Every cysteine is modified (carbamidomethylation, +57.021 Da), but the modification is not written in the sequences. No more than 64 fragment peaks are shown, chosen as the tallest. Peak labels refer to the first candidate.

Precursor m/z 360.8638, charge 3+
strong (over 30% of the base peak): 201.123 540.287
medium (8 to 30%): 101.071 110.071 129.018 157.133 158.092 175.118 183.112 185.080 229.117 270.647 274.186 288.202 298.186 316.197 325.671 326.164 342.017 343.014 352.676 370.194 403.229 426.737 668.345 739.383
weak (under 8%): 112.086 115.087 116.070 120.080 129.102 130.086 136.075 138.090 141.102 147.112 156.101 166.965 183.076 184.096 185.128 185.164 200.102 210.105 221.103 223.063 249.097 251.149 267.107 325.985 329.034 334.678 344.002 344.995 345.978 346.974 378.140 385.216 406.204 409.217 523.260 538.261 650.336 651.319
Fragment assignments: y1 +R = 175.118 | y2 +V = 274.186 | y3 +E = 403.229 | y4 +H = 540.287 | y4^2+ = 270.647 | y5 +Q = 668.345 | y5^2+ = 334.678 | y6 +A = 739.383 | y6^2+ = 370.194 | y7^2+ +L = 426.737 | b2 +DL = 229.117 | y1-17 = 158.092 | y3-18 = 385.216 | y4-17 = 523.260 | y5-18 = 650.336 | y5-17 = 651.319 | y5-18^2+ = 325.671 | y5-17^2+ = 326.164 | a2 = 201.123 | internal LA-28 = 157.133 | internal LA = 185.128 | internal AQ = 200.102 | internal HE-18 = 249.097 | internal HE = 267.107 | immonium Q = 101.071 | immonium H = 110.071 | immonium R-17 = 112.086
Best match: DLLAQHEVR
Posterior probability: 0.99
Other candidates: none
Explained intensity: 65% | Backbone bonds with an ion: 7 of 8 | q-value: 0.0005 | Observed mass: 1079.570 Da | Order not fixed by the main ion series: D1-L2

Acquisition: The protease used was trypsin. Analysis was carried out on Q Exactive HF-X.